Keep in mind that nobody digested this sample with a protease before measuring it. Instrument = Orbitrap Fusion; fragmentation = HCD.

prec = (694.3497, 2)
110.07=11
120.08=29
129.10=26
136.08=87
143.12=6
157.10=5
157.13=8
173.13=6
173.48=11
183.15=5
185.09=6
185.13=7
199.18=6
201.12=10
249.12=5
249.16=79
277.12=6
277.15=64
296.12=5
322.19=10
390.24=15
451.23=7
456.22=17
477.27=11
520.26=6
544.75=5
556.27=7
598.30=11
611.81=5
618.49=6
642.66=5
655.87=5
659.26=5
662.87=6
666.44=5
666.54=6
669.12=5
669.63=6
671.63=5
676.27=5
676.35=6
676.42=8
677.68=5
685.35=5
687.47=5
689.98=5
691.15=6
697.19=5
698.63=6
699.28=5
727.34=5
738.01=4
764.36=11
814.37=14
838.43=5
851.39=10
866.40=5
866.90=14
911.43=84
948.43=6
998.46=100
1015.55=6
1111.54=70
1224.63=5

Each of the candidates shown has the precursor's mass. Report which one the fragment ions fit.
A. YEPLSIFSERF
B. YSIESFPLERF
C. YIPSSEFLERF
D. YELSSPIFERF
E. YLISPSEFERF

Pick E, YLISPSEFERF. b and y ions matched: 4 for A, 5 for B, 7 for C, 5 for D and 15 for E.

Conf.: 99%
Annotated peaks: Imm-F (120.08); Imm-Y (136.08); int SP-CO (157.10); int IS-CO (173.13); int SP (185.09); int IS (201.12); int EF-CO (249.12); a2 (249.16); int EF (277.12); b2 (277.15); y2 (322.19); b3 (390.24); y3 (451.23); y7^2 (456.22); b4 (477.27); y9^2 (556.27); y4 (598.30); b10^2 (611.81); y5 (727.34); y6 (814.37); y7 (911.43); y8 (998.46); y9 (1111.54); y10 (1224.63)